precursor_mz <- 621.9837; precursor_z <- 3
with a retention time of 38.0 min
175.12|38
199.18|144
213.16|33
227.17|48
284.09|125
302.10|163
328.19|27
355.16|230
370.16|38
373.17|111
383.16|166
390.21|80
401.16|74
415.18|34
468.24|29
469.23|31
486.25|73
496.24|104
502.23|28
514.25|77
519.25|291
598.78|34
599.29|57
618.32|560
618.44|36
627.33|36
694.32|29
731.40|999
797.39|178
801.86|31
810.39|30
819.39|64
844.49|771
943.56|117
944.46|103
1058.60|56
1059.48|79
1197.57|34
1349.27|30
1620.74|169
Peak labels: 175.12 y1 +R, 599.29 y5, 797.39 y7 +PT, 944.46 y8 +F, 1059.48 y9 +D, 598.78 y10++ +H, 819.39 y14++, 227.17 b2 +LI, 1620.74 y14-NH3, 810.39 y14-H2O++, 199.18 a2
ID: LIQELAHDFPTGTHER
Probability correct: 0.90
Alternatives: none
Modified residues: none; Elemental formula: C82H126N24O26; Calculated mass: 1862.9275 Da; Matched intensity: 18%; From protein: Uncharacterized protein SAV1921 (SAV1921, Q99SW6); Position in protein: 125-140; Organism: Staphylococcus aureus; Observed mass: 1862.929 Da
Probably mixed in: EGDVLLVENTR [z=2] - 302.10 b3, 390.21 y3, 401.16 b4, 514.25 b5, 519.25 y4, 618.32 y5, 731.40 y6, 844.49 y7, 943.56 y8

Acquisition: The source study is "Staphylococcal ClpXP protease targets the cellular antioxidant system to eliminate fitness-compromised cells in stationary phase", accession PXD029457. This sample is of Staphylococcus aureus origin. Digestion protease: trypsin. The peptides were measured on Orbitrap Fusion Lumos.